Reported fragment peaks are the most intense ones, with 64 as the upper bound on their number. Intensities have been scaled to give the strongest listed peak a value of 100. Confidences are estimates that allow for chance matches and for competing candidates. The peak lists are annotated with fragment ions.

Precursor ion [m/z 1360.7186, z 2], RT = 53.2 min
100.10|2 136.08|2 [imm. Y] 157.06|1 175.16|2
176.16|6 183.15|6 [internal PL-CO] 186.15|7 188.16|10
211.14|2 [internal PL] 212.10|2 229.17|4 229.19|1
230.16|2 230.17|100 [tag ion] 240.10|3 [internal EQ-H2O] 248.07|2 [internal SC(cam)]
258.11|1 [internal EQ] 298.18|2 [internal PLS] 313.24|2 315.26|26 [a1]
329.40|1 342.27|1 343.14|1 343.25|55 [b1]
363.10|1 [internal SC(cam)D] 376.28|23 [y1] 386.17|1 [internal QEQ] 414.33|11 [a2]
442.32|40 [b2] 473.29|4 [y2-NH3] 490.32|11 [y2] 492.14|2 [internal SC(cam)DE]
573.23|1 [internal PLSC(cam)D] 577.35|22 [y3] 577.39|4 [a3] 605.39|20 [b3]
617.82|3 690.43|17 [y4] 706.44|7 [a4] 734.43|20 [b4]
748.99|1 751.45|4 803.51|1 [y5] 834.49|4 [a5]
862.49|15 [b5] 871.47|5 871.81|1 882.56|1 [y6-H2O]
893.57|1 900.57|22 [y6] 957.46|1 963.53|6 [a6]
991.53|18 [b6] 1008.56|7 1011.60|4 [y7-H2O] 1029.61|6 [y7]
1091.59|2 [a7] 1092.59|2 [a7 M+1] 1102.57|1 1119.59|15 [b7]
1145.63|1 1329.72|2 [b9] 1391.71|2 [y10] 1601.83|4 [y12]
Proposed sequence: (tmt)-LVYEQEQPLSC(cam)DEPILSNK(tmt)
Certainty: confident, 99%
Competing matches: n/a
Mods: a TMT 6/10/11-plex tag on the N-terminus, carbamidomethylation on C11 and a TMT 6/10/11-plex tag on K19; Elemental formula: C114[13C]8H196N26[15N]2O39S; Calculated monoisotopic mass: 2719.4144 Da; Precursor mass error: +3.0 ppm; Explained intensity: 88%; Bond coverage: 15 of 18; Measured neutral mass: 2719.423 Da; Termini: one end was not made by the enzyme

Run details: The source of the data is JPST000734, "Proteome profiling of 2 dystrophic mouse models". Biological source: Mus musculus. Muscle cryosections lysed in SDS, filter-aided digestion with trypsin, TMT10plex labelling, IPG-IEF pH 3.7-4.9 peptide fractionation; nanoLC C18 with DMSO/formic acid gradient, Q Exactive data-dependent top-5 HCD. Conditions of this sample: strain: C57BL/6 background; material: tibialis anterior muscle; health: mixed: healthy and Duchenne muscular dystrophy models; time: 16 weeks of age; multiplexed genotypes: wild type, mdx, mdx52 (3 mice each); fraction: IEF fraction 20. Protein digestion was performed with trypsin. Tandem mass spectra were obtained on Q Exactive by means of HCD fragmentation.